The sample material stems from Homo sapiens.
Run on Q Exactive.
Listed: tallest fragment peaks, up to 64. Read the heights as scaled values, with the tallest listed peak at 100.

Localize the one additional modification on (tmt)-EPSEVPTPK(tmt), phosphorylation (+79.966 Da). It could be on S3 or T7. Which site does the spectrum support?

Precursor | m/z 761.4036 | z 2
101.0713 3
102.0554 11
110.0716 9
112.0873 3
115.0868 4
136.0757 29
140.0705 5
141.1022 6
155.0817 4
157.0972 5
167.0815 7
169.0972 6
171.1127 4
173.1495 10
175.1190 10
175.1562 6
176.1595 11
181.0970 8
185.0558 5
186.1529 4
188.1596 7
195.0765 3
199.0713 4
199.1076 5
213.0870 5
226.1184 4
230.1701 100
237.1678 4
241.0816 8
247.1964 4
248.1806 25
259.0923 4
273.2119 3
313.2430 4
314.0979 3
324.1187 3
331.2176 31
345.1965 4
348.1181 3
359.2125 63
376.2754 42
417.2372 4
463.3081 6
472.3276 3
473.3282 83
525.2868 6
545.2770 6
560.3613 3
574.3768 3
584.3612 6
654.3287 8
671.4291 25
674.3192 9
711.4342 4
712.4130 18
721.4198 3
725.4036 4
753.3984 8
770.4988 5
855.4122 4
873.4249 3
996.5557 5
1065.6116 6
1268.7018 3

It sits on S3: (tmt)-EPS(ph)EVPTPK(tmt). When tested against y3 at 574.3768, y4 at 671.4291 and y5 at 770.4988, the placement at S3 holds and the placement at T7 does not.

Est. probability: 99%
Explained peaks: {"102.0554": "imm E", "171.1127": "internal-PT-CO", "181.0970": "internal-PT-H2O", "199.1076": "internal-PT", "230.1701": "cleaved tag", "331.2176": "a1", "359.2125": "b1", "376.2754": "y1", "473.3282": "y2", "525.2868": "b3-H3PO4", "574.3768": "y3", "654.3287": "b4-H3PO4", "671.4291": "y4", "712.4130": "prec-H3PO4 2+", "753.3984": "b5-H3PO4", "770.4988": "y5", "1065.6116": "y8-H3PO4"}